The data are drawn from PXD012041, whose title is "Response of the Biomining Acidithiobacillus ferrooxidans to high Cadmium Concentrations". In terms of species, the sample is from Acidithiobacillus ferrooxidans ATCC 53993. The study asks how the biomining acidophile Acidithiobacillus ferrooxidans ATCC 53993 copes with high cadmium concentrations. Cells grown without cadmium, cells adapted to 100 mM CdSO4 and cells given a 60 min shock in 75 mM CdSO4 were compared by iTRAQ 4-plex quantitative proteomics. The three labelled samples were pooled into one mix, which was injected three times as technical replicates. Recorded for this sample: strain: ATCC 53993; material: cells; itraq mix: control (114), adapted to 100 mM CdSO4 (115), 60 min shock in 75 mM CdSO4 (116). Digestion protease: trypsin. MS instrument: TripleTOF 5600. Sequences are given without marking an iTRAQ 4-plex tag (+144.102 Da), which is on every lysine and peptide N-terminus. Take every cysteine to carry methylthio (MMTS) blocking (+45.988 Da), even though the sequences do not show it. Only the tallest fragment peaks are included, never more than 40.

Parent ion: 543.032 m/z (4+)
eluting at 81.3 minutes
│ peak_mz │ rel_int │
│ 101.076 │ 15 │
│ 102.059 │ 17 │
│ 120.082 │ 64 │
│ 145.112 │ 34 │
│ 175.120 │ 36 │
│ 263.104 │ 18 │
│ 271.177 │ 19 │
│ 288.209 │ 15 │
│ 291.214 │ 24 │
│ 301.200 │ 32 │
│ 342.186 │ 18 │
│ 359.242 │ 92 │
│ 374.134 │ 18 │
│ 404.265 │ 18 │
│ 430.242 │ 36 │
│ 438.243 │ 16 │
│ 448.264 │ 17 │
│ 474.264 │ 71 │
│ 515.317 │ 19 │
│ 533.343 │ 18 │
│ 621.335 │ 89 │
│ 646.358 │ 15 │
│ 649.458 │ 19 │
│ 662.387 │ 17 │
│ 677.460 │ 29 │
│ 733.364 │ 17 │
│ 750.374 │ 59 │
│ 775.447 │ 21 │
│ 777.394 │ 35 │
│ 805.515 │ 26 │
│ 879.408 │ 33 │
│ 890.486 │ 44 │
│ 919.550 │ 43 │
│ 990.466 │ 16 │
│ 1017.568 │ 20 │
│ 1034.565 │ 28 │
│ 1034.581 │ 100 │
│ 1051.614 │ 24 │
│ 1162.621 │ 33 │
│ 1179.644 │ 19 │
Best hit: LFKQNDQQEEFDAIR, 99%
Mods: only the fixed ones
Formula: C90[13C]6H149N25[15N]2O30
Backbone bonds with an ion: 10 of 14
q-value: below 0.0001
From protein: DNA-directed RNA polymerase subunit beta' (rpoC, A0A179B8W5)
Protein positions: 7-21
Observed mass: 2168.099 Da
Fragment assignments: 175.12: y1 +R, 359.24: y3 +AI, 474.26: y4 +D, 621.34: y5 +F, 750.37: y6 +E, 879.41: y7 +E, 677.46: b3 +LFK, 805.52: b4 +Q, 919.55: b5 +N, 1034.58: b6 +D, 271.18: y2-17, 733.36: y6-17, 990.47: y8-17, 1017.57: b6-17, 649.46: a3, 120.08: imm(F)